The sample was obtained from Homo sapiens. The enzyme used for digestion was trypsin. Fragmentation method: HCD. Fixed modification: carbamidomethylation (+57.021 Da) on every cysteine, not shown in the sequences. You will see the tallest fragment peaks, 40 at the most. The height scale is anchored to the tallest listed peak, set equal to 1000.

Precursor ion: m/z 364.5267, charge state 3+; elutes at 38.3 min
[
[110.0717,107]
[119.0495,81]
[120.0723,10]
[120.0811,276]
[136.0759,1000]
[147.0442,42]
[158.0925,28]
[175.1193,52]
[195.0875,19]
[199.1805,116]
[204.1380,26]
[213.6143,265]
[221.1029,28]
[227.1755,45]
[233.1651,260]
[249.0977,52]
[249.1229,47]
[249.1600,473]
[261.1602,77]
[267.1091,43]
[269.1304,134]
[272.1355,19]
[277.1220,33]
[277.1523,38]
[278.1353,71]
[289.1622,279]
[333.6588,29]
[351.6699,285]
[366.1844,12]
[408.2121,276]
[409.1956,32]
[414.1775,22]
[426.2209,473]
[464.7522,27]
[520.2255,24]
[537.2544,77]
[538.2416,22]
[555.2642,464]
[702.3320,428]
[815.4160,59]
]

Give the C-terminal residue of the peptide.
Arginine [R].

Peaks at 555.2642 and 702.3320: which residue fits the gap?
Delta = 147.0678; match: phenylalanine (F) (residue mass 147.0684).

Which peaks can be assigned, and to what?
y1 +R 175.12 | y3 +GG 289.16 | y4 +H 426.22 | y4++ 213.61 | y5 +Q(deam) 555.26 | y5++ 278.14 | y6 +F 702.33 | y6++ 351.67 | y7 +L 815.42 | y7++ 408.21 | y8++ +I 464.75 | b2 +YI 277.15 | y1-NH3 158.09 | y3-NH3 272.14 | y4-NH3 409.20 | y5-NH3 538.24 | a2 249.16 | int. HG 195.09 | int. IL-CO 199.18 | int. IL 227.18 | int. LF-CO 233.17 | int. LF 261.16 | int. Q(deam)H 267.11 | int. FQ(deam)H 414.18 | Imm-H 110.07 | Imm-F 120.08 | Imm-Y 136.08

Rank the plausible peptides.
YILFQ(deam)HGGR
Est. probability: 99%

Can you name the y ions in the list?
y1, y3, y4, y5, y6, y7 and y8.

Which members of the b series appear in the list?
b2.

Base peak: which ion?
The identity of the m/z 136.0759 peak is Imm-Y: the immonium ion of tyrosine.

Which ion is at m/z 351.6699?
m/z 351.6699, ion y6++, the last 6 residues (FQHGGR), charge 2+.